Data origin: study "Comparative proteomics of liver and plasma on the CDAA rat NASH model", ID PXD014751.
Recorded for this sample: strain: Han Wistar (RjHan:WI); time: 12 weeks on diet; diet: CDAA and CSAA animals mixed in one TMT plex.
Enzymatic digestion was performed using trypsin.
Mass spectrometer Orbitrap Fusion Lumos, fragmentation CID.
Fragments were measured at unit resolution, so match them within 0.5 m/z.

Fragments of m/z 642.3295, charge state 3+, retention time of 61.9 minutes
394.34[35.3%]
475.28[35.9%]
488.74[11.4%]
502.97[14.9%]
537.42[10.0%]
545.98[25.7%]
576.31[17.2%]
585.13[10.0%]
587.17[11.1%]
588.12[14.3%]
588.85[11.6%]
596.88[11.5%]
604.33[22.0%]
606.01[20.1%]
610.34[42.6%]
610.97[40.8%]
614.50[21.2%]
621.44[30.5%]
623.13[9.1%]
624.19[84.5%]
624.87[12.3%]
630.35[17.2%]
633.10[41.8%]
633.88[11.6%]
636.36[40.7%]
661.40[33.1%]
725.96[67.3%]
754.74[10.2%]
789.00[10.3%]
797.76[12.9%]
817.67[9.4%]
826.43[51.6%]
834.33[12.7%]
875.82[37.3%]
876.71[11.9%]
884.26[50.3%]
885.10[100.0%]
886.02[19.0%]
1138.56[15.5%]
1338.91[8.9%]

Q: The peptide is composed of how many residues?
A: Residues: 14.

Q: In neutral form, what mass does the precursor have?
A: 1923.967 Da, calculated as (m/z − 1.00728) × 3.

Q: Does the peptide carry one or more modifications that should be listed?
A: The answer is yes: a TMT 6/10/11-plex tag on the N-terminus, a TMT 6/10/11-plex tag on K1 and carbamidomethylation on C5.

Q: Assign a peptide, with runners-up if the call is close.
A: [TMT6plex]-K[TMT6plex]AEGC[Carbamidomethyl]STEEGSGVR
Certainty: very strong, 99%

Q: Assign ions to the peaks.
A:
725.96 b9^2
826.43 b12^2
636.36 p-H2O^3
875.82 b13^2
475.28 y5
394.34 b3^2
661.40 b8^2
604.33 y6
630.35 a2
1138.56 y11
502.97 b5^2
588.12 b7-H2O^2
797.76 b11^2
834.33 y8
596.88 b7^2
789.00 b11-H2O^2
754.74 b10^2
817.67 b12-H2O^2